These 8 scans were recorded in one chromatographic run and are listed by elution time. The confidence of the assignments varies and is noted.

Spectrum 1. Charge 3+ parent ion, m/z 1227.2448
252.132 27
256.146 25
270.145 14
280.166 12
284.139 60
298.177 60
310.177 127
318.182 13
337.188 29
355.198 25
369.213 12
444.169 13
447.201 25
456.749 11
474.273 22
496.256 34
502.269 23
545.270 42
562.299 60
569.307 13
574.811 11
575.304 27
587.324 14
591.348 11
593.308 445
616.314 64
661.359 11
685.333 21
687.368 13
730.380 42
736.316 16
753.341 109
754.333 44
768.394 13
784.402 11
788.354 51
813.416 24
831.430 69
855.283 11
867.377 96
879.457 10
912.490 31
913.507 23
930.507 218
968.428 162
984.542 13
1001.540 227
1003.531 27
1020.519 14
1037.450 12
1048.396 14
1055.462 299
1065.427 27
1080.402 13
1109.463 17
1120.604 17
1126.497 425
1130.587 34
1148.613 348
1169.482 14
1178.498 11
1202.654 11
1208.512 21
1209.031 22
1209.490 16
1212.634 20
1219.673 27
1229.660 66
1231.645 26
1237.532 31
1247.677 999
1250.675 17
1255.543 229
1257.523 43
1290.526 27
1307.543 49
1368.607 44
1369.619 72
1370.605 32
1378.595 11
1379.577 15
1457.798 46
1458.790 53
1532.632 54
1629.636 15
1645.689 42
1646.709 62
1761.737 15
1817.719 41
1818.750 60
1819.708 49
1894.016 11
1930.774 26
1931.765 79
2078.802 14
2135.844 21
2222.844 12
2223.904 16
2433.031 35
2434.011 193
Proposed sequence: KVGYNPATVAFVPISGFNGDNM[Dioxidation]LEASTNC[Carbamidomethyl]PWYK
Confidence in the match: 0.85
Also possible: n/a
Monoisotopic mass: 3678.7123 Da | Precursor mass error: +0.1 ppm | Neutral mass: 3678.713 Da | Residues whose order the peaks leave open: K1-N5, P6-A7, P13-I14, G16-F17, G19-D20, N21-M22, Y32-K33
Fragment ions: 252.132 (int(PAT-H2O)), 256.146 (int(PW-CO)), 270.145 (int(PAT)), 280.166 (int(PIS-H2O)), 284.139 (int(PW)), 298.177 (int(PIS)), 310.177 (y2), 318.182 (int(VAF)), 355.198 (int(PISG)), 369.213 (int(PATV)), 444.169 (int(C[Carbamidomethyl]PW)), 447.201 (int(PWY)), 456.749 (b9-H2O^2), 496.256 (y3), 502.269 (int(PISGF)), 545.270 (b5-NH3), 562.299 (b5), 574.811 (b11^2), 593.308 (y4), 730.380 (b7), 736.316 (y5-NH3), 753.341 (y5), 813.416 (b8-H2O), 831.430 (b8), 867.377 (y6), 912.490 (b9-H2O), 930.507 (b9), 968.428 (y7), 1001.540 (b10), 1037.450 (y8-H2O), 1055.462 (y8), 1109.463 (y9-NH3), 1126.497 (y9), 1130.587 (b11-H2O), 1148.613 (b11), 1208.512 (y21-NH3^2), 1229.660 (b12-H2O), 1237.532 (y10-H2O), 1247.677 (b12), 1255.543 (y10), 1368.607 (y11), 1369.619 (y11+i), 1457.798 (b14), 1458.790 (b14+i), 1645.689 (y13), 1817.719 (y15), 1931.765 (y16), 2135.844 (y18), 2433.031 (y21)

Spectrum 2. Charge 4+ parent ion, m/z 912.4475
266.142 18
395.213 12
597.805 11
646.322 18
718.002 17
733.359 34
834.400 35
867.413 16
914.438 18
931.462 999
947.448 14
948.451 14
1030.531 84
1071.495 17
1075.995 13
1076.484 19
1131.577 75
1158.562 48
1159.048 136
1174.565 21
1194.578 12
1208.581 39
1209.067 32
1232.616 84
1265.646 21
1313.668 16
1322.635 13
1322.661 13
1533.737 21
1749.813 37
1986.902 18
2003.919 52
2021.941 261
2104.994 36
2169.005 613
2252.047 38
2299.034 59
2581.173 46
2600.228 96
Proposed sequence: HTRPGLLSM[Oxidation]ANAGPNTN[Deamidated]GSQFFVTTVPTSWLDGR
Confidence in the match: 0.90
Also possible: HTRPGLLSM[Oxidation]ANAGPN[Deamidated]TNGSQFFVTTVPTSWLDGR, probability 0.05
Monoisotopic mass: 3645.7634 Da | Precursor mass error: -0.7 ppm | Neutral mass: 3645.761 Da | Residues whose order the peaks leave open: H1-R3, P4-N11, P14-N15, T16-N17, G18-S19, W30-R34
Fragment ions, assuming the first: 266.142 (b5-H2O^2), 395.213 (b3), 597.805 (b11^2), 646.322 (y5), 733.359 (y6), 834.400 (y7), 914.438 (y8-NH3), 931.462 (y8), 947.448 (b19^2), 1030.531 (y9), 1075.995 (b21-H2O^2), 1076.484 (b21-NH3^2), 1131.577 (y10), 1158.562 (b22^2), 1232.616 (y11), 1265.646 (b12), 1313.668 (y12-H2O), 1322.661 (b13), 1533.737 (b15), 1749.813 (b17), 2003.919 (b20-H2O), 2021.941 (b20), 2169.005 (b21), 2299.034 (b22-NH3), 2600.228 (b25-NH3)

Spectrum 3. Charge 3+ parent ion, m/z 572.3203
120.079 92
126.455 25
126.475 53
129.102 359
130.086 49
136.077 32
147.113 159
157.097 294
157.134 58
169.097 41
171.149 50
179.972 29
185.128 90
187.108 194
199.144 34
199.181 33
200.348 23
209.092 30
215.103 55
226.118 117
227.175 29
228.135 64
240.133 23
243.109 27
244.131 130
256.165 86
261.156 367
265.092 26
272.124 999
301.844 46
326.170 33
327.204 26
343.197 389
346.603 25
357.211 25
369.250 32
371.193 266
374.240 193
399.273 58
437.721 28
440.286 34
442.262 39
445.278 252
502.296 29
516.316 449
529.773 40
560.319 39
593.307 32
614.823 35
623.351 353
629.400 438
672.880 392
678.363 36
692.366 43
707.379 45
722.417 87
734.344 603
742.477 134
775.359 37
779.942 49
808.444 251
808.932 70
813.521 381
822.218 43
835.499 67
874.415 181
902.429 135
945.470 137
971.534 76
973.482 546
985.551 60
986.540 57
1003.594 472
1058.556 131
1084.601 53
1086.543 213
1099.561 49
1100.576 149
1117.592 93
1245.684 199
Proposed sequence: no confident match
Neutral mass: 1713.939 Da

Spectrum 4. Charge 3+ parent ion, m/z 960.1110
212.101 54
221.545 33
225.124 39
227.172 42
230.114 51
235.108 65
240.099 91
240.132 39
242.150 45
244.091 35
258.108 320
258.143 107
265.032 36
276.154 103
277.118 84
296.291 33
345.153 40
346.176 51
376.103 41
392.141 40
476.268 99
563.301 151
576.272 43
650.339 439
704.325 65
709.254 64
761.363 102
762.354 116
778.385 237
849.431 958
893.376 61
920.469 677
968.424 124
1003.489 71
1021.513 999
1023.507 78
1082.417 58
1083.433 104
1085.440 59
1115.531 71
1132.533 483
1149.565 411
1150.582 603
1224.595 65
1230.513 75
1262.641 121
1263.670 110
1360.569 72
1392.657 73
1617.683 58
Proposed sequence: LC[Glutathione]YVALDFEQEIQTAAQSSSLEK
Confidence in the match: 0.85
Also possible: n/a
Monoisotopic mass: 2877.3048 Da | Precursor mass error: +2.2 ppm | Neutral mass: 2877.311 Da | Residues whose order the peaks leave open: L1-L6, E9-E11, S20-L21, E22-K23
Fragment ions: 212.101 (int(QT-H2O)), 230.114 (int(QT)), 240.099 (int(EQ-H2O)), 242.150 (int(IQ)), 258.108 (int(EQ)), 258.143 (y2-H2O), 276.154 (y2), 277.118 (int(FE)), 392.141 (int(DFE)), 476.268 (y4), 563.301 (y5), 650.339 (y6), 761.363 (y7-NH3), 778.385 (y7), 849.431 (y8), 920.469 (y9), 968.424 (b6), 1003.489 (y10-H2O), 1021.513 (y10), 1083.433 (b7), 1132.533 (y11-NH3), 1149.565 (y11), 1230.513 (b8), 1262.641 (y12)

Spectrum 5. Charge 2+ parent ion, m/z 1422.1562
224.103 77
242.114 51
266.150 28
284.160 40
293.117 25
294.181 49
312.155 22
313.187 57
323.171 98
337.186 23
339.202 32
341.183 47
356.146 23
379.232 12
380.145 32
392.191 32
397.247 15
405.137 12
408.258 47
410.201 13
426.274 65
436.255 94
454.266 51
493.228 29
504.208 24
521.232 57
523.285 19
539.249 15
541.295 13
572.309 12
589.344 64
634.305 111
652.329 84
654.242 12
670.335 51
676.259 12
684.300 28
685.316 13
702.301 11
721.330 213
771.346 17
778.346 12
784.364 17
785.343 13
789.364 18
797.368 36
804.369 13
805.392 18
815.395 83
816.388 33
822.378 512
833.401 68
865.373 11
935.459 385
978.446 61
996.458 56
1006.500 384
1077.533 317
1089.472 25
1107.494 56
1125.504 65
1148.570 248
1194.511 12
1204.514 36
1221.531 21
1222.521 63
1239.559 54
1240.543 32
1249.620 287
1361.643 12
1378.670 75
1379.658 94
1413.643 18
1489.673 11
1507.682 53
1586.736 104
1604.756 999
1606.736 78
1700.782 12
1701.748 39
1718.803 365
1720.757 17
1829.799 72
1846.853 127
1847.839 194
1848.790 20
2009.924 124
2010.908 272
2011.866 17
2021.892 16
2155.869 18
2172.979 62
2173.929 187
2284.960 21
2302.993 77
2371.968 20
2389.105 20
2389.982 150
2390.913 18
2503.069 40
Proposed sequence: GPSVLSEYYENPEETAAALTSD[Dehydrated]GWFK
Confidence in the match: 0.85
Also possible: n/a
Monoisotopic mass: 2842.2974 Da | Precursor mass error: +0.2 ppm | Neutral mass: 2842.298 Da | Residues whose order the peaks leave open: G1-S3, D22-W24, F25-K26
Fragment ions: 224.103 (b3-H2O), 242.114 (b3), 266.150 (int(PSV-H2O)), 284.160 (int(PSV)), 294.181 (y2), 313.187 (a4), 323.171 (b4-H2O), 341.183 (b4), 356.146 (int(PEE)), 380.145 (int(SEY)), 397.247 (int(PSVL)), 436.255 (b5-H2O), 454.266 (b5), 493.228 (int(LSEY)), 504.208 (int(YENP)), 523.285 (b6-H2O), 541.295 (b6), 634.305 (y5), 652.329 (b7-H2O), 670.335 (b7), 721.330 (y6), 804.369 (y7-H2O), 815.395 (b8-H2O), 822.378 (y7), 833.401 (b8), 935.459 (y8), 978.446 (b9-H2O), 996.458 (b9), 1006.500 (y9), 1077.533 (y10), 1107.494 (b10-H2O), 1125.504 (b10), 1148.570 (y11), 1221.531 (b11-H2O), 1222.521 (b11-NH3), 1239.559 (b11), 1249.620 (y12), 1361.643 (y13-NH3), 1378.670 (y13), 1413.643 (precursor-NH3^2), 1489.673 (y14-H2O), 1507.682 (y14), 1586.736 (y15-H2O), 1604.756 (y15), 1700.782 (y16-H2O), 1701.748 (y16-NH3), 1718.803 (y16), 1847.839 (y17), 2010.908 (y18), 2302.993 (y20)

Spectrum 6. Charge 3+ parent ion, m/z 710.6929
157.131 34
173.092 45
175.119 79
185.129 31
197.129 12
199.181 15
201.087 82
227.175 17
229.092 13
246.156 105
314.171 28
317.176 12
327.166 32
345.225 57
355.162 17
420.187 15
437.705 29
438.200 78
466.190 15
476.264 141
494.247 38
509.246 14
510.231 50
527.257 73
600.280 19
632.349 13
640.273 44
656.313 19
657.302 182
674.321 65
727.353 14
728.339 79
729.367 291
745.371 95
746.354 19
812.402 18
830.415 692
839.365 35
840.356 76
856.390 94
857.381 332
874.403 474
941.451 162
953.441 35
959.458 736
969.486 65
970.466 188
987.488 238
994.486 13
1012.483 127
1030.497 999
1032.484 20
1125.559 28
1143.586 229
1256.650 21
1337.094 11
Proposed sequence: QGLNNFAEILAETD[Dehydrated]GVMVAR
Confidence in the match: 0.90
Also possible: n/a
Monoisotopic mass: 2129.0575 Da | Precursor mass error: -0.3 ppm | Neutral mass: 2129.057 Da | Residues whose order the peaks leave open: Q1-N5, G15-V16
Fragment ions: 157.131 (int(LA-CO)), 173.092 (int(AE-CO)), 175.119 (y1), 185.129 (int(LA)), 199.181 (int(IL-CO)), 201.087 (int(AE)), 227.175 (int(IL)), 229.092 (int(NN)), 246.156 (y2), 314.171 (int(AEI)), 345.225 (y3), 355.162 (int(TD[Dehydrated]GV)), 476.264 (y4), 509.246 (b5-H2O), 510.231 (b5-NH3), 527.257 (b5), 632.349 (y6), 656.313 (b6-H2O), 657.302 (b6-NH3), 674.321 (b6), 727.353 (b7-H2O), 728.339 (b7-NH3), 729.367 (y7), 745.371 (b7), 812.402 (y8-H2O), 830.415 (y8), 856.390 (b8-H2O), 857.381 (b8-NH3), 874.403 (b8), 941.451 (y9-H2O), 959.458 (y9), 969.486 (b9-H2O), 970.466 (b9-NH3), 987.488 (b9), 1012.483 (y10-H2O), 1030.497 (y10), 1125.559 (y11-H2O), 1143.586 (y11), 1256.650 (y12)

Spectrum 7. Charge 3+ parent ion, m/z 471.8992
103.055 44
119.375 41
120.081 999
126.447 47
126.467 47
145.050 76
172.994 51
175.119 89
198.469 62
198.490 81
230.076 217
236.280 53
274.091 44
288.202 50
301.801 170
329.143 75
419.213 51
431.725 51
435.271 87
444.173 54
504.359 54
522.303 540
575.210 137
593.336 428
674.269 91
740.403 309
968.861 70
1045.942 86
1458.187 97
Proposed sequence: N[Deamidated]NVDMVFASFIR
Confidence in the match: 0.65
Also possible: NN[Deamidated]VDMVFASFIR, probability 0.30
Neutral mass: 1412.676 Da
Fragment ions, assuming the first: 120.081 (imm F), 175.119 (y1), 230.076 (b2), 288.202 (y2), 329.143 (b3), 435.271 (y3), 444.173 (b4), 522.303 (y4), 575.210 (b5), 593.336 (y5), 674.269 (b6), 740.403 (y6)

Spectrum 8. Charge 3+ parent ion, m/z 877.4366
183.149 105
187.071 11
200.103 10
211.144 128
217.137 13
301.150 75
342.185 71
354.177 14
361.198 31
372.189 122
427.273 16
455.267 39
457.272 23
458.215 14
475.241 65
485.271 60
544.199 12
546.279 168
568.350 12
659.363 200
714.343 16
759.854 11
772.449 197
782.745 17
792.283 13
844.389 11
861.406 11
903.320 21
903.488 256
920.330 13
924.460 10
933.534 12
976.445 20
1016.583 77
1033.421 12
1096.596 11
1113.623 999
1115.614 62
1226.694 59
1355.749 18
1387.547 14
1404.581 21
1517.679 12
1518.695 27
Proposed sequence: TAQAINDFNN[Deamidated]GEQLPLMILANWR
Confidence in the match: 0.40
Also possible: TAQAINDFN[Deamidated]NGEQLPLMILANWR, probability 0.35; TAQAINDFNNGEQ[Deamidated]LPLMILANWR, probability 0.20
Neutral mass: 2629.288 Da
Fragment ions, assuming the first: 183.149 (int(LP-CO)), 187.071 (int(GE)), 200.103 (int(AQ)), 211.144 (int(LP)), 301.150 (b3), 342.185 (int(PLM)), 354.177 (b4-H2O), 361.198 (y2), 372.189 (b4), 455.267 (int(LPLM)), 458.215 (y3-NH3), 475.241 (y3), 485.271 (b5), 546.279 (y4), 568.350 (int(PLMIL)), 659.363 (y5), 714.343 (b7), 772.449 (y6), 844.389 (b8-NH3), 861.406 (b8), 903.488 (y7), 1016.583 (y8), 1096.596 (y9-NH3), 1113.623 (y9), 1226.694 (y10), 1517.679 (b14)

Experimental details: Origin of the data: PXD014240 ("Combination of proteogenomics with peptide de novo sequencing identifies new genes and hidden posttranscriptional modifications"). Taxonomy: Sordaria macrospora. Proteogenomics study refining the genome annotation of the model fungus Sordaria macrospora by combining database searches, six-frame translation and de novo peptide sequencing. Wild-type mycelium was grown in different media (BMM, CM, SWG) and for different times (2 to 7 days) to cover developmental and physiological states, including detection of A-to-I RNA editing events. Experimental condition: strain: R19027 (wild type); genotype: wild type; genome: PRJNA391581; material: mycelium; time: 7 days; medium: BMM liquid medium; method: trypsin digestion, pH 8. Digestion: trypsin.